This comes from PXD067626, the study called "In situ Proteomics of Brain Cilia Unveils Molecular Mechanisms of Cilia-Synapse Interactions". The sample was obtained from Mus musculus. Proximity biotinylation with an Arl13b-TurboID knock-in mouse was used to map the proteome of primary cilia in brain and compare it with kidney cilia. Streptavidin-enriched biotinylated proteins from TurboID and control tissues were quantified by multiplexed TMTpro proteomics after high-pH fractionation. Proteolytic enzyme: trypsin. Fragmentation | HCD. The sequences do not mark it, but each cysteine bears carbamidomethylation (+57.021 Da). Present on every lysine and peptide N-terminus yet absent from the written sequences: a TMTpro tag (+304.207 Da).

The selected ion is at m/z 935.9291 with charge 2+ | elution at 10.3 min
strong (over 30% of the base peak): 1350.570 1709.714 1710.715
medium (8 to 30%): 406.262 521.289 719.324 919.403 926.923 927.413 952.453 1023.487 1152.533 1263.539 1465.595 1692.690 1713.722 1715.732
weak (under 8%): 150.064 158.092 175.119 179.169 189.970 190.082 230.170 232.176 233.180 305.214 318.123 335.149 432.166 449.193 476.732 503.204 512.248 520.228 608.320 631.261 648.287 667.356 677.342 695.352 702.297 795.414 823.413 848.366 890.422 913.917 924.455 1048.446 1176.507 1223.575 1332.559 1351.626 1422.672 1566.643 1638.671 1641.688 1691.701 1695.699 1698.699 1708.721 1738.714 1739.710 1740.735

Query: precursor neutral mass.
It is 1869.844 Da, since (m/z − 1.00728) × 2 gives that value.

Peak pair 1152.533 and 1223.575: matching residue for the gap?
Here the gap is 71.042, a match for alanine (A) with its residue mass of 71.037.

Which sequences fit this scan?
- TDSSQEAEAQANCR | 99%

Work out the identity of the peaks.
| m/z | ion |
|---|---|
| 1350.57 | y12+ |
| 521.29 | b2+ |
| 719.32 | y6+ |
| 919.40 | y8+ |
| 1152.53 | b8+ |
| 927.41 | prec-NH3++ |
| 1465.60 | y13+ |
| 952.45 | b6+ |
| 926.92 | prec-H2O++ |
| 1263.54 | y11+ |
| 1023.49 | b7+ |
| 406.26 | b1+ |
| 1223.58 | b9+ |
| 175.12 | y1+ |
| 848.37 | y7+ |
| 1048.45 | y9+ |
| 520.23 | y4+ |
| 318.12 | y2-NH3+ |
| 1176.51 | y10+ |
| 432.17 | y3-NH3+ |
| 608.32 | b3+ |
| 823.41 | b5+ |
| 1351.63 | b10+ |
| 695.35 | b4+ |
| 1422.67 | b11+ |
| 335.15 | y2+ |
| 503.20 | y4-NH3+ |
| 648.29 | y5+ |
| 305.21 | whole tag |
| 449.19 | y3+ |
| 702.30 | y6-NH3+ |
| 158.09 | y1-NH3+ |
| 631.26 | y5-NH3+ |
| 667.36 | a4+ |
| 795.41 | a5+ |
| 677.34 | b4-H2O+ |
| 1332.56 | y12-H2O+ |
| 924.46 | a6+ |

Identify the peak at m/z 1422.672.
Assignment for m/z 1422.672: b11+, i.e. the first 11 residues (TDSSQEAEAQA), charge 1+.

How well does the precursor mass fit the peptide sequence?
Expected m/z 935.9297; deviation -0.6 ppm.

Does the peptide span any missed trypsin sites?
No missed sites.

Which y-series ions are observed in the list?
y1, y2, y3, y4, y5, y6, y7, y8, y9, y10, y11, y12 and y13.